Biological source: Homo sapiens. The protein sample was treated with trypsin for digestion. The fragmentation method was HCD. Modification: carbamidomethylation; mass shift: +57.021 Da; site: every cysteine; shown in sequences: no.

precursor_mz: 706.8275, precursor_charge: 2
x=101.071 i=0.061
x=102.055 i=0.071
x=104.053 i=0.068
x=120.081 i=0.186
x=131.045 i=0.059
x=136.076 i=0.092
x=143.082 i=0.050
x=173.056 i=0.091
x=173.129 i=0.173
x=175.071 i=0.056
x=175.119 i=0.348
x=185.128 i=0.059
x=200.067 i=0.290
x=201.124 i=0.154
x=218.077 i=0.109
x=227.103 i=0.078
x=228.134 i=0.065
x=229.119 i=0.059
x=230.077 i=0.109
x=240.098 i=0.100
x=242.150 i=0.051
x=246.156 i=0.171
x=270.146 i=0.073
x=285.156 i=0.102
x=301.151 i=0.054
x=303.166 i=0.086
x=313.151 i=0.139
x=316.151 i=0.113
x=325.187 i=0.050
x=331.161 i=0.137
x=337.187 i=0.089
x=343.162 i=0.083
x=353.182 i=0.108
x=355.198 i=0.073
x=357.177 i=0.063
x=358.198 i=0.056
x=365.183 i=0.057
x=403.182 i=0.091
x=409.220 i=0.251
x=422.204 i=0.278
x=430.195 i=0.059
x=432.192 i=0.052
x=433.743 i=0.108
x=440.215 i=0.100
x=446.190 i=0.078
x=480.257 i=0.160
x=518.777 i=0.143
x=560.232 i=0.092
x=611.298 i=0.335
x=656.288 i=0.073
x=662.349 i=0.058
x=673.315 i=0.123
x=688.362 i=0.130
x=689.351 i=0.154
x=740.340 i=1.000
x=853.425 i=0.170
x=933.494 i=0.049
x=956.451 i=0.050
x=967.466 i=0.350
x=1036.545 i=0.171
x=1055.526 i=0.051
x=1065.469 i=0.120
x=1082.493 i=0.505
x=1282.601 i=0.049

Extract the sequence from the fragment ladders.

Neutral mass 1411.640 Da (precursor m/z 706.8275, 2+).

From the C-terminus, the y series, with water plus one proton (19.018) as its origin:
y1 175.119: +156.101 = R
y2 246.156: +71.037 = A
y3 409.220: +163.064 = Y
y4 480.257: +71.037 = A
y5 611.298: +131.041 = M
y6 740.340: +129.042 = E
y7 853.425: +113.085 = L/I
y8 967.466: +114.041 = N
y9 1082.493: +115.027 = D
y11 1282.601: +200.108 = a gap that fits L/I + S, or T + V (order open)
Subtract the last y ion from the whole peptide (MH+): 130.05 = S with the terminal +43.01

b series, read from the N-terminus, starting from a proton (1.007):
b1 131.045: +130.038 = S with the terminal +43.01
b2 218.077: +87.032 = S
b3 331.161: +113.084 = L/I
b4 446.190: +115.029 = D
b5 560.232: +114.042 = N
b6 673.315: +113.083 = L/I

Matched to [Carbamyl]-SSLDNIEMAYAR, 1411.640 Da calc. The mass differences alone cannot distinguish L from I.

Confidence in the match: 0.99
Matched peaks: {"y1": 175.12, "y2": 246.16, "y3": 409.22, "y4": 480.26, "y5": 611.30, "y6": 740.34, "y7": 853.43, "y8": 967.47, "y9": 1082.49, "y11": 1282.60, "b1": 131.05, "b2": 218.08, "b3": 331.16, "b4": 446.19, "b5": 560.23, "b6": 673.32, "y9-NH3": 1065.47, "b2-H2O": 200.07, "b3-H2O": 313.15, "b6-NH3": 656.29, "a3": 303.17, "SL-CO internal": 173.13, "SL internal": 201.12, "NI internal": 228.13, "LD internal": 229.12, "DN internal": 230.08, "SLD internal": 316.15, "LDN internal": 343.16, "NIE internal": 357.18, "SLDN internal": 430.20, "imm E": 102.06, "imm M": 104.05, "imm Y": 136.08}